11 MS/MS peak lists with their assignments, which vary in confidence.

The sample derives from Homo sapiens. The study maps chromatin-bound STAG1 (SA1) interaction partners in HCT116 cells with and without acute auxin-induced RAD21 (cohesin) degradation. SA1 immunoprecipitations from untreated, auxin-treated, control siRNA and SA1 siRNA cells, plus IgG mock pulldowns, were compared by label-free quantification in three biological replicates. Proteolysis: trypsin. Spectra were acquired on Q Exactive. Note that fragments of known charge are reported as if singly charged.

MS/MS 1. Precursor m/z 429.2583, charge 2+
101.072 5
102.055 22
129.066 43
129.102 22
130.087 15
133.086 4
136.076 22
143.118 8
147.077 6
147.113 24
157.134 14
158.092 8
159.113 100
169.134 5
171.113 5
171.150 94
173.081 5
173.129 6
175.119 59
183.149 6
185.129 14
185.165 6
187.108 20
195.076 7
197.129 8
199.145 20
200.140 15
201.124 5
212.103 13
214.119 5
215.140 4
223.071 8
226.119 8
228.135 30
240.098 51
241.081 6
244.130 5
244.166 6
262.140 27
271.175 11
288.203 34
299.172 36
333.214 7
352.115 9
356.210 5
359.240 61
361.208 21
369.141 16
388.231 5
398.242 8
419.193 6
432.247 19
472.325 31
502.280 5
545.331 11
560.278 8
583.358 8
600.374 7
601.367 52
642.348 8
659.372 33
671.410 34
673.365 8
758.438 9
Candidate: VVNLAVDK, very high
Modifications: none | Monoisotopic mass: 856.5018 Da | Bond coverage: 7 of 7 | Species: Homo sapiens
Fragment assignments:
* 129.102 = y(1)-H2O+
* 130.087 = y(1)-NH3+
* 147.113 = y(1)+
* 171.150 = a(2)+
* 199.145 = b(2)+
* 244.130 = y(2)-H2O+
* 262.140 = y(2)+
* 299.172 = internal-NLA
* 361.208 = y(3)+
* 398.242 = internal-VNLA
* 432.247 = y(4)+
* 545.331 = y(5)+
* 642.348 = y(6)-NH3+
* 659.372 = y(6)+
* 758.438 = y(7)+

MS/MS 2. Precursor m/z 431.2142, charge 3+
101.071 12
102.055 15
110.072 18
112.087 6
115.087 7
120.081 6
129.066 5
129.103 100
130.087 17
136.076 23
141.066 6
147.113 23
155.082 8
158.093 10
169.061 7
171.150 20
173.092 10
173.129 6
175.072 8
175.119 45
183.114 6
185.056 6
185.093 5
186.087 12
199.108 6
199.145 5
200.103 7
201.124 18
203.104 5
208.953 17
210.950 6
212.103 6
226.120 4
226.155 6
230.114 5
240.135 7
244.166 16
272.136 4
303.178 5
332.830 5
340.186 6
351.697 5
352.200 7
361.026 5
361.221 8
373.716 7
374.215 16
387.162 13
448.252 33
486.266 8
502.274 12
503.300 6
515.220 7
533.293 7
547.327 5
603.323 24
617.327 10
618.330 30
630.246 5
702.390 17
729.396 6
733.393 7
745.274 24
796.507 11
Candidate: DSAQTSVTQAQR, very high
Modifications: none | Monoisotopic mass: 1290.6164 Da | Bond coverage: 6 of 11 | Species: Homo sapiens
Fragment assignments:
* 101.071 = Q immonium
* 112.087 = R-NH3 immonium
* 158.093 = y(1)-NH3+
* 175.072 = a(2)+
* 175.119 = y(1)+
* 185.056 = b(2)-H2O+
* 303.178 = y(2)+
* 351.697 = y(6)++
* 374.215 = y(3)+
* 502.274 = y(4)+
* 603.323 = y(5)+
* 702.390 = y(6)+

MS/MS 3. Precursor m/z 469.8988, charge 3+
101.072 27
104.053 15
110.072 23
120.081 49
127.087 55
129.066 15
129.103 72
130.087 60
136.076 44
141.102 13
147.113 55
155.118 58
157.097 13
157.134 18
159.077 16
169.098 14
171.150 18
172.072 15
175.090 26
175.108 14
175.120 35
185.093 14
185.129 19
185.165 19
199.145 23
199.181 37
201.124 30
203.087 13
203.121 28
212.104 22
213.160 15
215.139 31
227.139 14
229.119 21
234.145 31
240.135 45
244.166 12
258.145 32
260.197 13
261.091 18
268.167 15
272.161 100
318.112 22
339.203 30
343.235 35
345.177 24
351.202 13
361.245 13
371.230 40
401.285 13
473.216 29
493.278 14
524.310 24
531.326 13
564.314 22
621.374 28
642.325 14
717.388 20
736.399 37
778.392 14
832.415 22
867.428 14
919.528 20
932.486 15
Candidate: AMDLAQAGSTVESK, high
Modifications: none | Monoisotopic mass: 1406.6711 Da | Bond coverage: 5 of 13 | Species: Homo sapiens
Fragment assignments:
* 101.072 = Q immonium
* 104.053 = M immonium
* 129.103 = y(1)-H2O+
* 130.087 = y(1)-NH3+
* 147.113 = y(1)+
* 175.090 = a(2)+
* 203.087 = b(2)+
* 234.145 = y(2)+
* 318.112 = b(3)+
* 345.177 = y(3)-H2O+
* 778.392 = y(8)+

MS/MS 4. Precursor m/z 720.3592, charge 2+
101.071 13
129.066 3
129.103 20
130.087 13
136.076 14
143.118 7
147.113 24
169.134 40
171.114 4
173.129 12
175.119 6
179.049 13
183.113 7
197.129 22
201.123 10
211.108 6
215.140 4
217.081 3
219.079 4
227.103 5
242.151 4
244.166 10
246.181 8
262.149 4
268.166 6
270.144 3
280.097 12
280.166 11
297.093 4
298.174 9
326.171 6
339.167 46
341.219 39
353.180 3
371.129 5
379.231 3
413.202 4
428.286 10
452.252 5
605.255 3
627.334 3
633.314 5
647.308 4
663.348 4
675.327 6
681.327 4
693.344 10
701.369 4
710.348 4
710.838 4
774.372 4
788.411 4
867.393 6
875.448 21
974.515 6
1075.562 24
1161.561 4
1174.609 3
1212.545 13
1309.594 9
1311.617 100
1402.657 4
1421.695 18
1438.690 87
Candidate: KVPYHYYEQGR, high
Modifications: none | Monoisotopic mass: 1438.6993 Da | Bond coverage: 4 of 10 | Species: Homo sapiens
Fragment assignments:
* 101.071 = Q immonium
* 136.076 = Y immonium
* 175.119 = y(1)+
* 647.308 = y(10)-H2O++
* 788.411 = b(6)+
* 1212.545 = y(9)+
* 1311.617 = y(10)+

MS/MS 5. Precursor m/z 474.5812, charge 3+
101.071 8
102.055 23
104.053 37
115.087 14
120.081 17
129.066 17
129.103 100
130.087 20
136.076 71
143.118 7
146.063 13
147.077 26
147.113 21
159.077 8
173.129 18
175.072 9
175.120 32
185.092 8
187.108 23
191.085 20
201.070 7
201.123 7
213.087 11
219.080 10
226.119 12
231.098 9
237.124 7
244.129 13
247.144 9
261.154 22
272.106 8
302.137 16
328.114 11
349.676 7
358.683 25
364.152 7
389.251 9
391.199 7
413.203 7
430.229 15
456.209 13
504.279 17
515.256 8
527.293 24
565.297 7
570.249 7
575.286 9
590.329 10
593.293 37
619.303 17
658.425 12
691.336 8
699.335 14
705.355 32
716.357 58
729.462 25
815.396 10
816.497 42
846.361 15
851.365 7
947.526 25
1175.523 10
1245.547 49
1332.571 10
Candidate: KTEAYLPDDKNK, very high
Modifications: none | Monoisotopic mass: 1420.7198 Da | Bond coverage: 8 of 11 | Species: Homo sapiens
Fragment assignments:
* 102.055 = E immonium
* 129.103 = y(1)-H2O+
* 130.087 = y(1)-NH3+
* 136.076 = Y immonium
* 147.113 = y(1)+
* 244.129 = y(2)-NH3+
* 261.154 = y(2)+
* 302.137 = internal-TEA
* 328.114 = internal-PDD
* 349.676 = y(6)-H2O++
* 358.683 = y(6)++
* 364.152 = internal-EAY
* 389.251 = y(3)+
* 413.203 = b(4)-NH3+
* 430.229 = b(4)+
* 456.209 = internal-PDDK
* 504.279 = y(4)+
* 565.297 = a(5)+
* 570.249 = internal-PDDKN
* 575.286 = b(5)-H2O+
* 593.293 = b(5)+
* 619.303 = y(5)+
* 699.335 = y(6)-NH3+
* 716.357 = y(6)+

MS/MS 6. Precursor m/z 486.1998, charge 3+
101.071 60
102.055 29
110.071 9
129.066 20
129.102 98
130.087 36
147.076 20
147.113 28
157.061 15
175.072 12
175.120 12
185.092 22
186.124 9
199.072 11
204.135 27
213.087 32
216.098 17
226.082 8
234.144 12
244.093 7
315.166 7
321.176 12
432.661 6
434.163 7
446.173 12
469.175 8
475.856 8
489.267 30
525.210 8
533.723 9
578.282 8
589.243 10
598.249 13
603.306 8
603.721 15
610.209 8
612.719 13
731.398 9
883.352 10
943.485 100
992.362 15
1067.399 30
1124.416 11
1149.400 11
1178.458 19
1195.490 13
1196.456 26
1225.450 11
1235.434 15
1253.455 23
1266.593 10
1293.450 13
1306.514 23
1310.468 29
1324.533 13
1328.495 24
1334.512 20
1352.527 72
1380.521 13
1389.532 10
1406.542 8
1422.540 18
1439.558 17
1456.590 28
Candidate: TLEEEEM(+15.99)MDEGK, low / TLEEEEMM(+15.99)DEGK, low
Positional isomers that this scan does not fully resolve.
Species: Homo sapiens
Fragment assignments (best match):
* 102.055 = E immonium
* 129.102 = y(1)-H2O+
* 130.087 = y(1)-NH3+
* 147.113 = y(1)+
* 186.124 = y(2)-H2O+
* 204.135 = y(2)+
* 315.166 = y(3)-H2O+
* 612.719 = y(10)-H2O++
* 1124.416 = b(9)+
* 1178.458 = y(10)-CH4SO+
* 1235.434 = b(10)-H2O+
* 1253.455 = b(10)+
* 1310.468 = b(11)+
* 1456.590 = prec+

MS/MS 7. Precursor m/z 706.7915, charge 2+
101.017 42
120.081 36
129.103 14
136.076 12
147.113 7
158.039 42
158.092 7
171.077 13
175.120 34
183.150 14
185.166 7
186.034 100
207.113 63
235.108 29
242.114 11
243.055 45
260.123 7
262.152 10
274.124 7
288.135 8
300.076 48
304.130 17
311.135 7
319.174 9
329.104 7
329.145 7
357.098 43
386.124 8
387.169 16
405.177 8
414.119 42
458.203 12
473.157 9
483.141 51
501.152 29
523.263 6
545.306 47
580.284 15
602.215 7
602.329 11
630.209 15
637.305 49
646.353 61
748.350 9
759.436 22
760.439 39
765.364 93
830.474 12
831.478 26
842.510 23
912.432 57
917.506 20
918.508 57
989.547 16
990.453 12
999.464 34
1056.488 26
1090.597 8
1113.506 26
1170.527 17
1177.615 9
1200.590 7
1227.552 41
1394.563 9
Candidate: unidentified

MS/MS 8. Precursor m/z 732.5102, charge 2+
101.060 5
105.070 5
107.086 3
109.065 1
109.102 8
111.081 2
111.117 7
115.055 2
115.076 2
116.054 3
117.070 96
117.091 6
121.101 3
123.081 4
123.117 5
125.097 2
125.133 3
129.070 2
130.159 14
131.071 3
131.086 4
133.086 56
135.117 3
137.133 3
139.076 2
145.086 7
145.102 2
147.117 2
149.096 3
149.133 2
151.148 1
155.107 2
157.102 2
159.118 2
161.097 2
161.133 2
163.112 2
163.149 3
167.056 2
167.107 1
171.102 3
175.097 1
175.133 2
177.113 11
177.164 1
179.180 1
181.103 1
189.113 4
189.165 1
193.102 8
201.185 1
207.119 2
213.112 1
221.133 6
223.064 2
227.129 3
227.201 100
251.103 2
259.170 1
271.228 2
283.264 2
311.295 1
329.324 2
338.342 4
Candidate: no confident match

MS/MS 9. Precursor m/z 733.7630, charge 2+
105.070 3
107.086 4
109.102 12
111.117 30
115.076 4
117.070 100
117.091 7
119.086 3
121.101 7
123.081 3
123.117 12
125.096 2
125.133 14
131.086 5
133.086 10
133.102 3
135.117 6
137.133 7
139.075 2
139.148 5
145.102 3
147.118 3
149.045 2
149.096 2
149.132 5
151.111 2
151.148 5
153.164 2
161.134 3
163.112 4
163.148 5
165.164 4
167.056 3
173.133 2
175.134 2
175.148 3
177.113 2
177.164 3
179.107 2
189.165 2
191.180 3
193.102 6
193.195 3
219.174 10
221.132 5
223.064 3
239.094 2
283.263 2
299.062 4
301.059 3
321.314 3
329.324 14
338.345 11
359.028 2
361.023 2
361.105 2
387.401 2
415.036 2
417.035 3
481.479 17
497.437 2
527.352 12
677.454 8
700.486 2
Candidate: unknown

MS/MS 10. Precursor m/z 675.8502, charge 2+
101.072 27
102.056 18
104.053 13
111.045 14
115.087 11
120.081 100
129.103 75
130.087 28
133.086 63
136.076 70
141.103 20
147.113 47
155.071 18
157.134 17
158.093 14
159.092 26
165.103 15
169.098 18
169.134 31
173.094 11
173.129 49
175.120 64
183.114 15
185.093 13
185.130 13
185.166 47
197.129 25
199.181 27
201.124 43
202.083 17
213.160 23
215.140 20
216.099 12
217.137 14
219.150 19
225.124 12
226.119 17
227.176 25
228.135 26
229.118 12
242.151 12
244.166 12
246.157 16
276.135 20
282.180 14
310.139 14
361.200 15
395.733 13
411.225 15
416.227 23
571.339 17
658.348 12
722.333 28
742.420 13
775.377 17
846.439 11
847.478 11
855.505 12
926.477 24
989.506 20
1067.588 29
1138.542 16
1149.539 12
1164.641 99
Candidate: unidentified

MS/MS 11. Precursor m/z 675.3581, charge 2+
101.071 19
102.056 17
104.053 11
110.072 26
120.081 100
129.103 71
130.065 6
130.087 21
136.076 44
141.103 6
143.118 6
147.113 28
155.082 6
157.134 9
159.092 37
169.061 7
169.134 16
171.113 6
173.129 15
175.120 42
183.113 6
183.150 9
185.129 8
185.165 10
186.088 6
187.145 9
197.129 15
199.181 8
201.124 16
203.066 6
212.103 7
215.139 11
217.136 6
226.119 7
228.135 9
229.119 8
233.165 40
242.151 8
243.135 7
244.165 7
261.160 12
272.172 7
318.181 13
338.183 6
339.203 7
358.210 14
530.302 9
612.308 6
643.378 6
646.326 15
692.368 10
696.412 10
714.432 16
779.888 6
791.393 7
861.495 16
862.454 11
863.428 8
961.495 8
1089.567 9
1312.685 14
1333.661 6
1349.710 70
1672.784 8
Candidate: FLGAVAMDLGIDK, low
Fragment assignments:
* 104.053 = M immonium
* 120.081 = F immonium
* 129.103 = y(1)-H2O+
* 130.087 = y(1)-NH3+
* 147.113 = y(1)+
* 228.135 = internal-GAV
* 233.165 = a(2)+
* 242.151 = internal-LGA
* 261.160 = b(2)+
* 318.181 = b(3)+
* 791.393 = y(7)+
* 961.495 = y(9)+
* 1089.567 = y(11)+
* 1349.710 = prec+